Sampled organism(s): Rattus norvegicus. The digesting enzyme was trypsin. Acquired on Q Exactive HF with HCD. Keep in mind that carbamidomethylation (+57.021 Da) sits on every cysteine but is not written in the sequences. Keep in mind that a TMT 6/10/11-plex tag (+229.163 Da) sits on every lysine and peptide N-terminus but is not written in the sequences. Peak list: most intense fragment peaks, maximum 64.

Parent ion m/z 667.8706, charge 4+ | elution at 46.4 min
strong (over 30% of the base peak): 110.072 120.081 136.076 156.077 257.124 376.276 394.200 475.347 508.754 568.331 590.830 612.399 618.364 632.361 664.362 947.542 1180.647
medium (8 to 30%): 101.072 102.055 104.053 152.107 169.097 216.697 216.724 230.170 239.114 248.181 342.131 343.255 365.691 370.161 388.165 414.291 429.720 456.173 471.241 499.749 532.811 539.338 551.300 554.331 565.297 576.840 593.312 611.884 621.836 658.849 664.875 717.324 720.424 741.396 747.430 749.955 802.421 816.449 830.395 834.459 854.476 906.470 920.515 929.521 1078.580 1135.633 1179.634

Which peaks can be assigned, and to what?
376.276 -> y1, 475.347 -> y2, 612.399 -> y3, 1180.647 -> y8, 590.830 -> y8^2+, 664.362 -> y9^2+, 593.312 -> b3, 365.691 -> b4^2+, 394.200 -> b5^2+, 429.720 -> b6^2+, 508.754 -> b8^2+, 565.297 -> b9^2+, 621.836 -> b10^2+, 471.241 -> b7-18^2+, 499.749 -> b8-18^2+, 906.470 -> b15-17^2+, 456.173 -> int. PNED, 102.055 -> imm E, 110.072 -> imm H, 120.081 -> imm F, 230.170 -> cleaved tag

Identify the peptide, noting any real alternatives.
FTDHGATGILVFPNEDLHVK (secure, 99%)

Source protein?
Legumain (Lgmn, Q9R0J8), residues 147 to 166.

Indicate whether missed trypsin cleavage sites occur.
None present.

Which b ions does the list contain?
b3, b4, b5, b6, b8, b9 and b10.

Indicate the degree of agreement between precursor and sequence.
The calculated m/z comes out at 667.8679, for an error of +4.0 ppm.